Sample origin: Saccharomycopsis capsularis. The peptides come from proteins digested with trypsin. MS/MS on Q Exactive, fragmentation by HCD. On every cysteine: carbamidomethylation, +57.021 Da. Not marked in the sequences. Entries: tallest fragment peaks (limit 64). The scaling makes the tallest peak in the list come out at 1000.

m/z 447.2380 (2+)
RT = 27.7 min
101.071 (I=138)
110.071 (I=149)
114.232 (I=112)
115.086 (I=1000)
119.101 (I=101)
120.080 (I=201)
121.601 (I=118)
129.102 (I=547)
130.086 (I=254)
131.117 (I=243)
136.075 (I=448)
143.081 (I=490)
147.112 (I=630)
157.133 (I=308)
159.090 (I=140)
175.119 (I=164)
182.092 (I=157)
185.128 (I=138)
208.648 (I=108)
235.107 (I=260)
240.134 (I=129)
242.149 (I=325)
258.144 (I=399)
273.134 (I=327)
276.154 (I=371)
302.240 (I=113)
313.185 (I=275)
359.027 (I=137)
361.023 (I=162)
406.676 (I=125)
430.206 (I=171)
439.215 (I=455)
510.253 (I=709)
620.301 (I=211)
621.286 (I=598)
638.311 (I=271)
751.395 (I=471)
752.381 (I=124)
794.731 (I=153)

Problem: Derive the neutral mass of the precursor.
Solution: The value is 892.461 Da, the product of (m/z − 1.00728) and 2.

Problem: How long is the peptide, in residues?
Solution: It contains 8 residues.

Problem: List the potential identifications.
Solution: AALQAYEK (very high, 99%)

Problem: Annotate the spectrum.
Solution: 101.071 [immonium Q], 115.086 [a2], 129.102 [y1-H2O], 130.086 [y1-NH3], 136.075 [immonium Y], 143.081 [b2], 147.112 [y1], 157.133 [internal AL-CO], 185.128 [internal AL], 235.107 [internal AY], 242.149 [internal LQ], 258.144 [y2-H2O], 276.154 [y2], 313.185 [internal ALQ], 439.215 [y3], 510.253 [y4], 620.301 [y5-H2O], 621.286 [y5-NH3], 638.311 [y5], 751.395 [y6]

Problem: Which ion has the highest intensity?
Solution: The peak at m/z 115.086 comes from a2, that is, the first 2 residues (AA), charge 1+, minus CO.

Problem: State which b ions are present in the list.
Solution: b2.

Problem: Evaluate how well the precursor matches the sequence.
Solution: From the calculated m/z, 447.2400, an error of -4.5 ppm follows.

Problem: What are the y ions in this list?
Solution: y1, y2, y3, y4, y5 and y6.